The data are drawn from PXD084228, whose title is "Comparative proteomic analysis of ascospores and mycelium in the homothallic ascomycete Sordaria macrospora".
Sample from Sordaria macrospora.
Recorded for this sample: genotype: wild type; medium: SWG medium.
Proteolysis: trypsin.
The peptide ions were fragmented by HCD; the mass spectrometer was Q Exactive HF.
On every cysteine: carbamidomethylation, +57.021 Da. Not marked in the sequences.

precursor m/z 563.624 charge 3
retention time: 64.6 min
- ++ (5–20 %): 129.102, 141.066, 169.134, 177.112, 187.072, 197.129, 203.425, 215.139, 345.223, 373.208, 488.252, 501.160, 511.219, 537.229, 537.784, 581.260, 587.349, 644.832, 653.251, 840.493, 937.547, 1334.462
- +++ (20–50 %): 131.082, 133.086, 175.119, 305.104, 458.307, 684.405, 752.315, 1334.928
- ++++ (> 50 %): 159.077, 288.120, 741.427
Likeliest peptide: TGEIVDVPVGPELLGR and a calcium ion in place of two protons (+37.947 Da), position not fixed by the fragments
Conf.: probable
Taxon: Sordaria macrospora | Precursor neutral mass: 1687.850 Da
Peak identities:
| m/z | ion |
|---|---|
| 131.082 | a2 |
| 141.066 | b2-H2O |
| 159.077 | b2 |
| 169.134 | int. VP-CO |
| 175.119 | y1 |
| 187.072 | int. GE |
| 197.129 | int. VP |
| 288.120 | b3 |
| 345.223 | y3 |
| 458.307 | y4 |
| 587.349 | y5 |
| 644.832 | y12²⁺ |
| 653.251 | b6 |
| 684.405 | y6 |
| 741.427 | y7 |
| 752.315 | b7 |
| 840.493 | y8 |
| 937.547 | y9 |